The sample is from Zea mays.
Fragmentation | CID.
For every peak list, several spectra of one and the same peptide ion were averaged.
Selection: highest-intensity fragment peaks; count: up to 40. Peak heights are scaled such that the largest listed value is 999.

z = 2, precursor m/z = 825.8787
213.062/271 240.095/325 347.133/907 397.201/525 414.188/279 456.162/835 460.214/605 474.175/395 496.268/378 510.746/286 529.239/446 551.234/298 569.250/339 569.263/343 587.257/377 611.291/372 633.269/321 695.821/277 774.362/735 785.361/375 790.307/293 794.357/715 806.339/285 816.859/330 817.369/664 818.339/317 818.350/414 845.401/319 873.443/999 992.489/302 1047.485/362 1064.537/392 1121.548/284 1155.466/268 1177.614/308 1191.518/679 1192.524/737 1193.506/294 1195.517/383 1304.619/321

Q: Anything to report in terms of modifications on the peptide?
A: Yes. Mods: oxidation on M1.

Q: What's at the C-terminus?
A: K, that is, lysine.

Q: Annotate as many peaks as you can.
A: [(347.133, "b(3)"), (1192.524, "y(10) isotope"), (774.362, "y(6)"), (1191.518, "y(10)"), (460.214, "b(4)"), (397.201, "y(3)"), (529.239, "b(5)-H2O"), (496.268, "y(4)"), (587.257, "y(10)-H2O 2+"), (611.291, "y(5)"), (816.859, "precursor-H2O 2+"), (845.401, "y(7)"), (806.339, "b(7)"), (414.188, "y(7)-H2O 2+"), (1155.466, "b(10)")]

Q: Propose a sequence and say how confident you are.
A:
* M(+15.99)QALSMQAYDVYSK, high, 99%

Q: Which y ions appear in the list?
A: y3, y4, y5, y6, y7 and y10.